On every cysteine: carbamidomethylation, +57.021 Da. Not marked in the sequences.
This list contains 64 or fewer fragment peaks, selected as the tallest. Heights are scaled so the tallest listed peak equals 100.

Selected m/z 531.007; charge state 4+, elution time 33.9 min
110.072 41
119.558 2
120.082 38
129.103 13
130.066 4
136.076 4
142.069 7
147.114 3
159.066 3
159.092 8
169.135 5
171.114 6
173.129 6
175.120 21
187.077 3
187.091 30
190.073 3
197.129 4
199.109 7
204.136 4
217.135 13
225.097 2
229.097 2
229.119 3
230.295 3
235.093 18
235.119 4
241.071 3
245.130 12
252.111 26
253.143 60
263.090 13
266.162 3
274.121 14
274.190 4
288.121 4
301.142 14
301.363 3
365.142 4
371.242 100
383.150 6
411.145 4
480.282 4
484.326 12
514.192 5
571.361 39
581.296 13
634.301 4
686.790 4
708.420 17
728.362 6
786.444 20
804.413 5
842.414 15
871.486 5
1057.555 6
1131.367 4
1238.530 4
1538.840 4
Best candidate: MMNHPTNTHWYHSLPVR (0.99)
PTMs: none
Elemental formula: C94H137N29O24S2
Bonds covered: 9 of 16
Measured neutral mass: 2119.999 Da
Ions assigned:
110.072 41 immonium H
119.558 2 n/a
120.082 38 n/a
129.103 13 n/a
130.066 4 n/a
136.076 4 immonium Y
142.069 7 n/a
147.114 3 n/a
159.066 3 n/a
159.092 8 immonium W
169.135 5 int. PV-CO
171.114 6 int. PT-CO
173.129 6 n/a
175.120 21 y1+
187.077 3 n/a
187.091 30 n/a
190.073 3 n/a
197.129 4 int. PV
199.109 7 int. PT
204.136 4 n/a
217.135 13 n/a
225.097 2 n/a
229.097 2 n/a
229.119 3 n/a
230.295 3 n/a
235.093 18 a2+
235.119 4 int. HP
241.071 3 n/a
245.130 12 n/a
252.111 26 int. NH
253.143 60 n/a
263.090 13 b2+
266.162 3 n/a
274.121 14 n/a
274.190 4 y2+
288.121 4 n/a
301.142 14 n/a
301.363 3 n/a
365.142 4 n/a
371.242 100 y3+
383.150 6 int. MNH
411.145 4 n/a
480.282 4 n/a
484.326 12 y4+
514.192 5 b4+
571.361 39 y5+
581.296 13 n/a
634.301 4 n/a
686.790 4 n/a
708.420 17 y6+
728.362 6 n/a
786.444 20 n/a
804.413 5 y13++
842.414 15 n/a
871.486 5 y7+
1057.555 6 n/a
1131.367 4 n/a
1238.530 4 n/a
1538.840 4 n/a

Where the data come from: Species sampled: Homo sapiens. The data were collected using HCD fragmentation.